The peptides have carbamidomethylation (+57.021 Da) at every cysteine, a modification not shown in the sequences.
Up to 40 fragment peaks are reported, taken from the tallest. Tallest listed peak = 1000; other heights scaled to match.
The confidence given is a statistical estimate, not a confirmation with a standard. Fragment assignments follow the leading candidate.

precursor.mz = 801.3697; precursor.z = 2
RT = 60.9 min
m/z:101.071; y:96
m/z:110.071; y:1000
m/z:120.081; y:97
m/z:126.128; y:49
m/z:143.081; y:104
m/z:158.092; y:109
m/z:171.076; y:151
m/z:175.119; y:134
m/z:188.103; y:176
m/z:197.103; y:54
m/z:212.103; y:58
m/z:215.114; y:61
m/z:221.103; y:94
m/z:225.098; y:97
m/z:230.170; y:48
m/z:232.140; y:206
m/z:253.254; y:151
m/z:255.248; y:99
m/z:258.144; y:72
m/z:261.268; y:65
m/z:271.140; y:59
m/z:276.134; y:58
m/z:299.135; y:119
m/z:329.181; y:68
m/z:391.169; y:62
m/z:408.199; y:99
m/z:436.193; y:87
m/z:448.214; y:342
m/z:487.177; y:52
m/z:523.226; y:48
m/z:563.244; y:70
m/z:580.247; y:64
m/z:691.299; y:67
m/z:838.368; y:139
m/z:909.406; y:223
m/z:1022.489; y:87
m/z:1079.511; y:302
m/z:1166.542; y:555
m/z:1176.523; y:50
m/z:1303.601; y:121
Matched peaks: y1 +R at 175.119, y2 +G at 232.140, y4 +SE at 448.214, y5 +D at 563.244, y6 +Q at 691.299, y7 +F at 838.368, y8 +A at 909.406, y9 +L at 1022.489, y10 +G at 1079.511, y11 +S at 1166.542, y12 +H at 1303.601, b2 +(+26)-SG at 171.076, b3 +Q at 299.135, b4 +H at 436.193, b5 +S at 523.226, b6 +G at 580.247, y1-NH3 at 158.092, y2-NH3 at 215.114, a2 at 143.081, a3 at 271.140, a4 at 408.199, internal-HS-CO at 197.103, internal-HS at 225.098, internal-SGL at 258.144, internal-FQ at 276.134, internal-SGLA at 329.181, Imm-Q at 101.071, Imm-H at 110.071, Imm-F at 120.081
Shortlist:
1. (+26)-SGQHSGLAFQDSEGR | highly likely, 90%
Modifications: an acetaldehyde adduct on the N-terminus | Calculated monoisotopic mass: 1600.7230 Da | Precursor mass error: +1.2 ppm | Bonds covered: 12 of 14 | Observed mass: 1600.725 Da

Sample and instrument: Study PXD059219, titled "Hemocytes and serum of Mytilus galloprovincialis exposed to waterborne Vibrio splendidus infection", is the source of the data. The sample originates from Mytilus galloprovincialis. Experimental condition: run type: fraction series; material: hemocytes; tmt mix: 5 control and 5 Vibrio splendidus infected pools; fraction: high pH fraction 1. Enzyme used for proteolysis: trypsin. The mass spectrometer was LTQ Orbitrap Elite.